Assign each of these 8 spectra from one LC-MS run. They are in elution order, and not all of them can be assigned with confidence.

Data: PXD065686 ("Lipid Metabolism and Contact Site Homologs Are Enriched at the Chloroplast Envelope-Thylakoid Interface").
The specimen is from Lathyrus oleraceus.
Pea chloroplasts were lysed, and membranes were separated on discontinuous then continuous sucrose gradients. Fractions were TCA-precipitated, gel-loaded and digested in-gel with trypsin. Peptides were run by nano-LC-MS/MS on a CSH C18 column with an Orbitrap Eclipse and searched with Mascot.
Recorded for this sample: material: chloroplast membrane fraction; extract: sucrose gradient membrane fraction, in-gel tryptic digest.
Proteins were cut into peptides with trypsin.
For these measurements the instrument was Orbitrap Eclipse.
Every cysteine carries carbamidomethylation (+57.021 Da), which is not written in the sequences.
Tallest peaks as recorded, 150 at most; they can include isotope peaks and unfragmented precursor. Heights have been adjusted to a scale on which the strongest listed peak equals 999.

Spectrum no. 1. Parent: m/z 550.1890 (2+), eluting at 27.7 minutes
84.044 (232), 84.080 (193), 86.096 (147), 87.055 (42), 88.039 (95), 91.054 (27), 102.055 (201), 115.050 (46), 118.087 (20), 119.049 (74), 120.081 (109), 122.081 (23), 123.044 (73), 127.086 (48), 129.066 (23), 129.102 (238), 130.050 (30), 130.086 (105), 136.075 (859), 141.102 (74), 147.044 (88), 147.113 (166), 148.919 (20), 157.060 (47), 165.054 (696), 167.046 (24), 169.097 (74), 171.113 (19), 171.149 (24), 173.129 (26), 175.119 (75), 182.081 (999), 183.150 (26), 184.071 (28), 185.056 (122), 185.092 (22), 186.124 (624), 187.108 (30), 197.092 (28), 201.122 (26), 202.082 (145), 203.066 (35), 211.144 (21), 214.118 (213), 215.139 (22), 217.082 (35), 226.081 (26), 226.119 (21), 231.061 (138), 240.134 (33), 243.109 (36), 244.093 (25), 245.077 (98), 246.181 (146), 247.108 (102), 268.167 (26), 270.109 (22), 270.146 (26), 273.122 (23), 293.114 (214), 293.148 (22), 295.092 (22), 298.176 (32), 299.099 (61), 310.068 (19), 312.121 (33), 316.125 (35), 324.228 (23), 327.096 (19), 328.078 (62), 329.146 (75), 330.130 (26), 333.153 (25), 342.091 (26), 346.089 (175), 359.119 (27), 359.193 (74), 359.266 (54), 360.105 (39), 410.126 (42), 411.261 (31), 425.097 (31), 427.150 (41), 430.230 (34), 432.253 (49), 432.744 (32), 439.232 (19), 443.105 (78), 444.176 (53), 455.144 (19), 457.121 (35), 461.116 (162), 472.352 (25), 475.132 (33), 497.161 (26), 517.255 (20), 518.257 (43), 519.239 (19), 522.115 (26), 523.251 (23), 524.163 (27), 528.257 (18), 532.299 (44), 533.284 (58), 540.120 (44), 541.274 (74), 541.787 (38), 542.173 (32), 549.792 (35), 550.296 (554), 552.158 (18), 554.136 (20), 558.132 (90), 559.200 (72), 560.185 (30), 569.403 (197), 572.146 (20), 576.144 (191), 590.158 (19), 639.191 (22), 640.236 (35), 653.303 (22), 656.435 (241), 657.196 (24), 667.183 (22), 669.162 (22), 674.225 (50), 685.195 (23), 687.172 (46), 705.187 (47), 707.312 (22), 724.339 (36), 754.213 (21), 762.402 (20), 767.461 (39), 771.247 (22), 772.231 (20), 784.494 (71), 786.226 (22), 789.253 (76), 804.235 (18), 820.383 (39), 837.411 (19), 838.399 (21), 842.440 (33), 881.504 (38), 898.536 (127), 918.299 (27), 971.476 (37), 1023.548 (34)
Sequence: NVDDDDDEY, high, 90%
PTMs: none | Molecular formula: C43H58N10O24 | Intensity explained: 38% | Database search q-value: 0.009 | Residues the ladder does not order: N1-V2
Ions assigned: 182.081 is y1, 214.118 is b2, 329.146 is b3, 444.176 is b4, 559.200 is b5, 674.225 is b6, 789.253 is b7, 918.299 is b8, 293.114 is y2-H2O, 197.092 is b2-NH3, 312.121 is b3-NH3, 427.150 is b4-NH3, 542.173 is b5-NH3, 657.196 is b6-NH3, 772.231 is b7-NH3, 87.055 is a1, 186.124 is a2, 330.130 is internal-VDD, 342.091 is internal-DDE-H2O, 346.089 is internal-DDD, 360.105 is internal-DDE, 461.116 is internal-DDDD, 475.132 is internal-DDDE, 84.044 is imm. E-H2O, 88.039 is imm. D, 102.055 is imm. E, 136.075 is imm. Y
Likely co-fragmented peptide: SNNQSPLIVK/2 at m/z 550.31, with 147.113 is y1, 202.082 is b2, 246.181 is y2, 316.125 is b3, 359.266 is y3, 472.352 is y4, 569.403 is y5, 656.435 is y6, 784.494 is y7, 898.536 is y8

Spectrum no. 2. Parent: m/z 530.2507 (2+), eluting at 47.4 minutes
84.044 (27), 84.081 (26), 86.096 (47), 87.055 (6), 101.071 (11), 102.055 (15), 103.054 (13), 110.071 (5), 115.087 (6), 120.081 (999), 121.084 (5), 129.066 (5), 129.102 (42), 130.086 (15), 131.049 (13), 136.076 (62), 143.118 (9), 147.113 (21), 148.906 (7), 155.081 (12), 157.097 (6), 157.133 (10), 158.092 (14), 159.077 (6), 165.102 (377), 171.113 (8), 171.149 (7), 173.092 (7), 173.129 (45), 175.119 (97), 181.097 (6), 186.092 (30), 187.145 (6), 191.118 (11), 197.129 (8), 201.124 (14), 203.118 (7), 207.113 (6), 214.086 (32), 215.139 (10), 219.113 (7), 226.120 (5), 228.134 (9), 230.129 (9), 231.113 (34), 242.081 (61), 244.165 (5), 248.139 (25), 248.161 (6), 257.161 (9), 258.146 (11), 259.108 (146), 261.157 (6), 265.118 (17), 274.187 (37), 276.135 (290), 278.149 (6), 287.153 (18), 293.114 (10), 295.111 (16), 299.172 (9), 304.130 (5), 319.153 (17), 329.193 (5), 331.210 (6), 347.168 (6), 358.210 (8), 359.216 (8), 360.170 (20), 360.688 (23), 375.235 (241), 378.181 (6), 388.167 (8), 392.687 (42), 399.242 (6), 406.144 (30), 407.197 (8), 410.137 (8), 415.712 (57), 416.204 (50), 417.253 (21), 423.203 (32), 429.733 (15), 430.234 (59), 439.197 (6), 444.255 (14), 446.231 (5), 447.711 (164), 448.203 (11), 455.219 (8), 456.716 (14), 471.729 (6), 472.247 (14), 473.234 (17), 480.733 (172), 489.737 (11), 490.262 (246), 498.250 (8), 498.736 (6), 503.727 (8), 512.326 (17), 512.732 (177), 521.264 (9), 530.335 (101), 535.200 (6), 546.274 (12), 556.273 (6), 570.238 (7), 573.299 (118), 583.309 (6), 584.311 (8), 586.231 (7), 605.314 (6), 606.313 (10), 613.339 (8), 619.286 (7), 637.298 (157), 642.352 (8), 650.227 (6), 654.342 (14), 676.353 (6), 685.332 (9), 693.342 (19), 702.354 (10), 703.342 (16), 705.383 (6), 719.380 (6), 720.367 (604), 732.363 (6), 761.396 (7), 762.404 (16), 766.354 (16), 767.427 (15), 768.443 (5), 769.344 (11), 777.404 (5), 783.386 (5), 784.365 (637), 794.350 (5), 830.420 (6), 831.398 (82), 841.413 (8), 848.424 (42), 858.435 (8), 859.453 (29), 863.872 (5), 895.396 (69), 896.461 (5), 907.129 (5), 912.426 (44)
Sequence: unknown

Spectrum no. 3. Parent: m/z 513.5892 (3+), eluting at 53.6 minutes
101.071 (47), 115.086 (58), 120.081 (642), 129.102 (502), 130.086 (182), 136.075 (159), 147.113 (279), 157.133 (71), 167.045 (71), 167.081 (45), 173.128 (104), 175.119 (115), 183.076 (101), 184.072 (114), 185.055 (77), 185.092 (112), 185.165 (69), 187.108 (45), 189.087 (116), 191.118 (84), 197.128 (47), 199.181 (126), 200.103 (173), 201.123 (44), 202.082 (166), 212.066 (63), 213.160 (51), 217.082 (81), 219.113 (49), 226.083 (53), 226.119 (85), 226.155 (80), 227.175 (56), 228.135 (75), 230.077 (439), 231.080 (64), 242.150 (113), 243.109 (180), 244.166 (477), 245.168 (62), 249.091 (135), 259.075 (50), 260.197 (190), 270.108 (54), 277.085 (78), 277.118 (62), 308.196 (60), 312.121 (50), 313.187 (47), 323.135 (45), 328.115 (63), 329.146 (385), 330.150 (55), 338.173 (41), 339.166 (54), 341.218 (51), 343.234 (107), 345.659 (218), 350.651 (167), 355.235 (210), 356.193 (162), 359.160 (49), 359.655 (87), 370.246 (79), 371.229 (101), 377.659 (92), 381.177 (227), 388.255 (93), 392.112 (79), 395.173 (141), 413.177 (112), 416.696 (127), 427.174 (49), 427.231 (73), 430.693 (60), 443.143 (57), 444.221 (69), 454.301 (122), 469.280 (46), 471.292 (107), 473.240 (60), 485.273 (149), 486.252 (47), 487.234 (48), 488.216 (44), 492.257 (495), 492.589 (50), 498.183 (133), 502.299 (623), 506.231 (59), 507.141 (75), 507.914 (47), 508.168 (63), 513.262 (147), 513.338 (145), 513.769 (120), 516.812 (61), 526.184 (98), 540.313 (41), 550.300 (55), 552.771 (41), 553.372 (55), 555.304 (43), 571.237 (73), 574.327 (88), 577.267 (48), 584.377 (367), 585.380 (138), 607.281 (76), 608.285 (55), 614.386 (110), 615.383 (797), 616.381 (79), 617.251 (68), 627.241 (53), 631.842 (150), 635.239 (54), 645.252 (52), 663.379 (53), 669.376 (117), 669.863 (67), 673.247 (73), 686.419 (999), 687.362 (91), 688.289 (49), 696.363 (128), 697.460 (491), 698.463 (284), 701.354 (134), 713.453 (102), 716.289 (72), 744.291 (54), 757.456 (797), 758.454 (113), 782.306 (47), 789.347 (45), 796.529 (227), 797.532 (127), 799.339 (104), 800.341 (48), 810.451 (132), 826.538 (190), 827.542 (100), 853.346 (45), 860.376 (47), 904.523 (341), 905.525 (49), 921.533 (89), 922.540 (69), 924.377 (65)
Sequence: unidentified

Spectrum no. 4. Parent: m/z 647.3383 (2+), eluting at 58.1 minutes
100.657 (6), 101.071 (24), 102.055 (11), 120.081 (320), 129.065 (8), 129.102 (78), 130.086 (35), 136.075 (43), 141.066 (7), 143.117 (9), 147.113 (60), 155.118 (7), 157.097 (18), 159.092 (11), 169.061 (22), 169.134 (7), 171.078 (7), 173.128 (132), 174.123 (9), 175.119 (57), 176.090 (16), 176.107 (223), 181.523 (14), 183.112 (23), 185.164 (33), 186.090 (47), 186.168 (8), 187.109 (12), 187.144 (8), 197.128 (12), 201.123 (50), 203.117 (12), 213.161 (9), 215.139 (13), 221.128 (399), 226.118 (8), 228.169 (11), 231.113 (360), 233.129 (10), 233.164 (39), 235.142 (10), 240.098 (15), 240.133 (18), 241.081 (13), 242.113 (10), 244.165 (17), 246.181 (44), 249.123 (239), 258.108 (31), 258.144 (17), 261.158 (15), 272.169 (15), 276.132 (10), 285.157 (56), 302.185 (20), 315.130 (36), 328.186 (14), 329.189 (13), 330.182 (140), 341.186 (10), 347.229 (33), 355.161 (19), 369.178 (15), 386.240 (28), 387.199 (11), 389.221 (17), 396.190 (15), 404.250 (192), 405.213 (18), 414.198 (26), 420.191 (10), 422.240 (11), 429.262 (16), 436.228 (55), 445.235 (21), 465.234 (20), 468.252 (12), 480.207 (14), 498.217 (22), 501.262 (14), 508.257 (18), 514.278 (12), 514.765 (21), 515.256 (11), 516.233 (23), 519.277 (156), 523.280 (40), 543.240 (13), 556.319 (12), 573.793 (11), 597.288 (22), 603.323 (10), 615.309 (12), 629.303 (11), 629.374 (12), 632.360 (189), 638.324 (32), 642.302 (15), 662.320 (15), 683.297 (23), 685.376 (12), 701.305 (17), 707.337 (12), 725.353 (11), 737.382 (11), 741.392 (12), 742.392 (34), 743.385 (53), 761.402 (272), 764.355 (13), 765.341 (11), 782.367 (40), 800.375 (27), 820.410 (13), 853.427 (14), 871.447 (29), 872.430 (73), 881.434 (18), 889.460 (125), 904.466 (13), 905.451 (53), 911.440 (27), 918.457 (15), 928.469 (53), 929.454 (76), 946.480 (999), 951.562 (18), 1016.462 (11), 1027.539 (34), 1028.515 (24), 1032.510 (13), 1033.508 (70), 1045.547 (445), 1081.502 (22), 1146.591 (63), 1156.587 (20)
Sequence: no reliable match

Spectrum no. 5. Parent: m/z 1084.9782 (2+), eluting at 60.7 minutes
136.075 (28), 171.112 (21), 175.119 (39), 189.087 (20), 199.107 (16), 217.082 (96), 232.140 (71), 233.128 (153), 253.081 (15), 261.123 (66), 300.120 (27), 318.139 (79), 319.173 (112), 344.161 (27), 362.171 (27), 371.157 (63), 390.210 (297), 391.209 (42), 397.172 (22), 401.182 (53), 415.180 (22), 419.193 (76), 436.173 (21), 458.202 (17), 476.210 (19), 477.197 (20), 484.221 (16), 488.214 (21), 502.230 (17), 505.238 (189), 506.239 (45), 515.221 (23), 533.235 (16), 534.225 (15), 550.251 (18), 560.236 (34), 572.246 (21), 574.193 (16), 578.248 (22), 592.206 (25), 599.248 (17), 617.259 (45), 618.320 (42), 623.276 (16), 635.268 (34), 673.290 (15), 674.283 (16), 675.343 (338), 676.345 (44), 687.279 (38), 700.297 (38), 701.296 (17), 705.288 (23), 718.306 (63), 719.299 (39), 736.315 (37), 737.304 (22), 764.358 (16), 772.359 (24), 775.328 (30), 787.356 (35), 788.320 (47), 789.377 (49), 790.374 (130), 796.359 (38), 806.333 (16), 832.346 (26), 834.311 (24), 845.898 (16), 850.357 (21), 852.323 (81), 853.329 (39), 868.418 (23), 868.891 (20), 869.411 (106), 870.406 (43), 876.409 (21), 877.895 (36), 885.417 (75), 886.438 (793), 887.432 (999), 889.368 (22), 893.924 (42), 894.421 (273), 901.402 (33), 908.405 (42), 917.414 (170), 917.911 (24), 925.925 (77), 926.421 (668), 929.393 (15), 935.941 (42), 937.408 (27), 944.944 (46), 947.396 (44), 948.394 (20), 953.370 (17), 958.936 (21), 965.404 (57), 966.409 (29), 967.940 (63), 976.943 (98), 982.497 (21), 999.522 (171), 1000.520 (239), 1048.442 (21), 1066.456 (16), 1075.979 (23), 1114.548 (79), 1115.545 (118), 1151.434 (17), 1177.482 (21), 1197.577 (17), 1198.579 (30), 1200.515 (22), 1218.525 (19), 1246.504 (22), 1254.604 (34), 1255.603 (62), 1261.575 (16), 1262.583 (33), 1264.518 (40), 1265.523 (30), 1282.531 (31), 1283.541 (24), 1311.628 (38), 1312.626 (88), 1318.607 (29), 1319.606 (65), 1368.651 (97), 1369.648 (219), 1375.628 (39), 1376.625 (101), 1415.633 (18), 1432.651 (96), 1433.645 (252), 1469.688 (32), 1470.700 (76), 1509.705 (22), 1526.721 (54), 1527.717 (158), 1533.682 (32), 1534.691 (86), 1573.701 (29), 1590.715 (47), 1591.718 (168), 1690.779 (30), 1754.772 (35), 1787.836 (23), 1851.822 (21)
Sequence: none found
Several fragments fit a peptide of similar m/z: TDTPYGTGGGM(+15.99)DLPNGLDASGR/2 at m/z 1084.48, with 175.119 is y1, 217.082 is b2, 232.140 is y2, 319.173 is y3, 390.210 is y4, 415.180 is b4, 505.238 is y5, 578.248 is b5, 618.320 is y6, 635.268 is b6, 675.343 is y7, 736.315 is b7, 850.357 is b9, 886.438 is y9, 999.522 is y10, 1114.548 is y11, 1282.531 is b13, 1318.607 is y13, 1375.628 is y14, 1432.651 is y15, 1590.715 is y17

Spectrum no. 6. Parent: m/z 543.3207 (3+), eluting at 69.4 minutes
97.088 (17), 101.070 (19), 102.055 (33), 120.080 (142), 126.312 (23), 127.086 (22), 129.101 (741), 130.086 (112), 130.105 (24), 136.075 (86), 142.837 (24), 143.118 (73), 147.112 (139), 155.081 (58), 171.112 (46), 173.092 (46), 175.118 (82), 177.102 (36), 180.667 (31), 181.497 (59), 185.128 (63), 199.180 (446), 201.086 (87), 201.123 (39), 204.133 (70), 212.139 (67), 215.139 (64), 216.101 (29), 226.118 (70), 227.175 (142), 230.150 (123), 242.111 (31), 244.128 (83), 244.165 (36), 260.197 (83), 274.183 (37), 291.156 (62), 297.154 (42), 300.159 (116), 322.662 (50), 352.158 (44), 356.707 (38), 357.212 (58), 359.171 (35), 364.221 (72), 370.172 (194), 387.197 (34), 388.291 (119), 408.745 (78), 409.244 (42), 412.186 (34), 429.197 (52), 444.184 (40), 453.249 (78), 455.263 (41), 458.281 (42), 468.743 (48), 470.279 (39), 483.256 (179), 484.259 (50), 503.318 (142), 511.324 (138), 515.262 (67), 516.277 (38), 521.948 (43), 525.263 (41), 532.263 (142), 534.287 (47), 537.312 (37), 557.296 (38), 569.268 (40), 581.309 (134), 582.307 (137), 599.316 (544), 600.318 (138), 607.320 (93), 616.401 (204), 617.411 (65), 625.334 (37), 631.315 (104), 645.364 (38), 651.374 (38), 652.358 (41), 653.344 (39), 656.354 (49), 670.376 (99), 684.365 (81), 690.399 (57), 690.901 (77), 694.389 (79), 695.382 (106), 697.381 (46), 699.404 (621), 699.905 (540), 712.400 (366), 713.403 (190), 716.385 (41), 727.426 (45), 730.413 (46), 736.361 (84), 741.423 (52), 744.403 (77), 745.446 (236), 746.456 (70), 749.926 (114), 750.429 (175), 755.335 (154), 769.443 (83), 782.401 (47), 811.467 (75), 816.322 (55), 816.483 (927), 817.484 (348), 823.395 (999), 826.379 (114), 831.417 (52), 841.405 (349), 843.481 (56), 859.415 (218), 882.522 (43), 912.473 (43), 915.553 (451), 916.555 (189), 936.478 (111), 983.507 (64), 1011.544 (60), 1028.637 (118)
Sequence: unknown
Several fragments fit a peptide of similar m/z: KTPGSQIVAELDKLK/3 at m/z 542.99, with 147.112 is y1, 230.150 is b2, 260.197 is y2, 388.291 is y3, 503.318 is y4, 599.316 is b6, 616.401 is y5, 712.400 is b7, 745.446 is y6, 811.467 is b8, 816.483 is y7, 915.553 is y8, 1011.544 is b10, 1028.637 is y9

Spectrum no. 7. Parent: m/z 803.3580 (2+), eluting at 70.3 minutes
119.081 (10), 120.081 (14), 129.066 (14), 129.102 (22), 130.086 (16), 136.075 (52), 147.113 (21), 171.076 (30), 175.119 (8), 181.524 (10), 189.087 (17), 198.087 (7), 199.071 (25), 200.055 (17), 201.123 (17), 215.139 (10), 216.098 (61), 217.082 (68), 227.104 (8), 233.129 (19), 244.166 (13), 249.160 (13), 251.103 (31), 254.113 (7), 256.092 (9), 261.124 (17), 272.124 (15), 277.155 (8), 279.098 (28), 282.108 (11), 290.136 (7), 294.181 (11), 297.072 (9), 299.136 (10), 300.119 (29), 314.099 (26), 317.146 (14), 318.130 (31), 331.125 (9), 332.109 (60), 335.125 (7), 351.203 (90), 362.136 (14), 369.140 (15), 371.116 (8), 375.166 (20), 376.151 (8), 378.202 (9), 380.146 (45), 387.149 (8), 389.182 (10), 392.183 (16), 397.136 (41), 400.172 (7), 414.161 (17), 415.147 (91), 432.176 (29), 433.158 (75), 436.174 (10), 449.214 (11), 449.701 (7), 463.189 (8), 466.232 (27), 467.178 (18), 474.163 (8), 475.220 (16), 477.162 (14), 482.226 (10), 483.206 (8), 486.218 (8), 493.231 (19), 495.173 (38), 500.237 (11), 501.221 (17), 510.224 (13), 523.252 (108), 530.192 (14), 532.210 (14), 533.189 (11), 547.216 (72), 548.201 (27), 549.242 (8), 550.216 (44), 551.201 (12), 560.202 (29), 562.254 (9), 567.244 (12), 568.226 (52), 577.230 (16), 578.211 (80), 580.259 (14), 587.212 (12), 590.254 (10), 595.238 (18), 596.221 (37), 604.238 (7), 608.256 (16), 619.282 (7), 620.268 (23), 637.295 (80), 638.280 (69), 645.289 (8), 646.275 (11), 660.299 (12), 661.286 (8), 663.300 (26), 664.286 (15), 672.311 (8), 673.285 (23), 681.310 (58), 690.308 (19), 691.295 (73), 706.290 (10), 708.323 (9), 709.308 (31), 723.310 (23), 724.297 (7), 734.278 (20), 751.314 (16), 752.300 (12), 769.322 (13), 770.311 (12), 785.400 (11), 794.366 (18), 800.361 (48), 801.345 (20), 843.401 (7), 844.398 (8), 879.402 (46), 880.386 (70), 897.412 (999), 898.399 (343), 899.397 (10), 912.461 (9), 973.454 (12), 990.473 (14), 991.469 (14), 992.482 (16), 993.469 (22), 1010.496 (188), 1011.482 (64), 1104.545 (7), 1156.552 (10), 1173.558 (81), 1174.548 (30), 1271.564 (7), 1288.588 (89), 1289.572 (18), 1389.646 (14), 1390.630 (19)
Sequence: unknown

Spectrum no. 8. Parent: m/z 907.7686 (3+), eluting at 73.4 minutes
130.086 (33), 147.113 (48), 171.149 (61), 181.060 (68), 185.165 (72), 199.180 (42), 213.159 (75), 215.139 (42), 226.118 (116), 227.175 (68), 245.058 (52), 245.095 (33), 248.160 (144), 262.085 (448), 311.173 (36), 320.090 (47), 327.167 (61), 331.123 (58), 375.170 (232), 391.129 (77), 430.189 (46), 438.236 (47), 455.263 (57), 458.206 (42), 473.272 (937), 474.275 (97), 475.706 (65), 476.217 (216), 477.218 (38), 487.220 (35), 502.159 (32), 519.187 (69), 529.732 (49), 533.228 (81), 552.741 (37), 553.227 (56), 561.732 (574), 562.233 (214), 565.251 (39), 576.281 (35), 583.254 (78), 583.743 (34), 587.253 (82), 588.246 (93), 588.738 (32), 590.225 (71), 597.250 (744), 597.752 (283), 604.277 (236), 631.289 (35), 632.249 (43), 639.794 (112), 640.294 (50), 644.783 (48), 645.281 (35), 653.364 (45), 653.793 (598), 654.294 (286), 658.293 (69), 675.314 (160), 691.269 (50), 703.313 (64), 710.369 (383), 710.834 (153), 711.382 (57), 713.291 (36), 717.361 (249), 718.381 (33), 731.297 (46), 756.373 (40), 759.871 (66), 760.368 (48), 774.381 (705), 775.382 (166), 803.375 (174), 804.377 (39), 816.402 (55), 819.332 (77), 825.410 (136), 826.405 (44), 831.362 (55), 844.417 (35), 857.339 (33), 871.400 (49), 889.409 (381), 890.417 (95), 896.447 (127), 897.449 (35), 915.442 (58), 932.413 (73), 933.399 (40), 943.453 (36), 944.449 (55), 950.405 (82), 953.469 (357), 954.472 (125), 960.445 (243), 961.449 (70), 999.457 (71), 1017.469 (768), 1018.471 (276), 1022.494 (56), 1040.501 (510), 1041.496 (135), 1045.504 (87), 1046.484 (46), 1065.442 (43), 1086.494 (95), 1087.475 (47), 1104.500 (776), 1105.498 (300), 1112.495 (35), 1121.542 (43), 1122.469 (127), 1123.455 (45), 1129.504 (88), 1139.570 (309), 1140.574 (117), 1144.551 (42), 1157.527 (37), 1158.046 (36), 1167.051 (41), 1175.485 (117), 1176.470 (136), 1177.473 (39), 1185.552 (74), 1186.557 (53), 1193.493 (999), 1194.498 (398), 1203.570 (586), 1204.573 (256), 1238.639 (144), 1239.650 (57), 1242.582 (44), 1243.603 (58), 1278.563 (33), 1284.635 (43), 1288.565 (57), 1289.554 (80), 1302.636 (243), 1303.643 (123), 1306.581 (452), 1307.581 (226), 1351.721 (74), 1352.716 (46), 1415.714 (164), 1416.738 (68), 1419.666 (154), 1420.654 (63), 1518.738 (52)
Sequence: not identified